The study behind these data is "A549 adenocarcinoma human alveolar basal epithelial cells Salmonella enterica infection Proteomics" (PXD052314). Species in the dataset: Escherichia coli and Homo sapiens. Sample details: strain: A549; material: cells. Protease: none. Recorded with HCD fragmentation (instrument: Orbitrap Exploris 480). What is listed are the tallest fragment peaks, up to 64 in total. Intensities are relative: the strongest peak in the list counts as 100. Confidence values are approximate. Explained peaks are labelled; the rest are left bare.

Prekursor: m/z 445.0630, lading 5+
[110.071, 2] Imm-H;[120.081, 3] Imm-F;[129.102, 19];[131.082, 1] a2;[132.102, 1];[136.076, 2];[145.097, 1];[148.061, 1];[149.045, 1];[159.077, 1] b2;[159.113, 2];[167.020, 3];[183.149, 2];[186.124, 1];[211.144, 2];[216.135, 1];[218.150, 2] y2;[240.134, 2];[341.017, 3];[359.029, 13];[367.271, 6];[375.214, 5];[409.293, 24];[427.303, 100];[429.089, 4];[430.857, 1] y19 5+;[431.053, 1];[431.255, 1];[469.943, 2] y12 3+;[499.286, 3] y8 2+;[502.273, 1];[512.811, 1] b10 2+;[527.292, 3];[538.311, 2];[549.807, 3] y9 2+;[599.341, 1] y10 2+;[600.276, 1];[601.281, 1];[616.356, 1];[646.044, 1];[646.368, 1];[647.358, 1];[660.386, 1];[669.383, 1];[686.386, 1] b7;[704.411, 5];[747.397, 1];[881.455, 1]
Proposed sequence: ASKSVNVKPLVTHRFPLEKA
Certainty: 90%
Formula: C101H169N29O27
Monoisotopic mass: 2220.2743 Da
Error: +2.0 ppm
Matched intensity: 9%
Neutral mass: 2220.279 Da
Order not fixed by the main ion series: K3-V7, P9-L10, H13-E18, K19-A20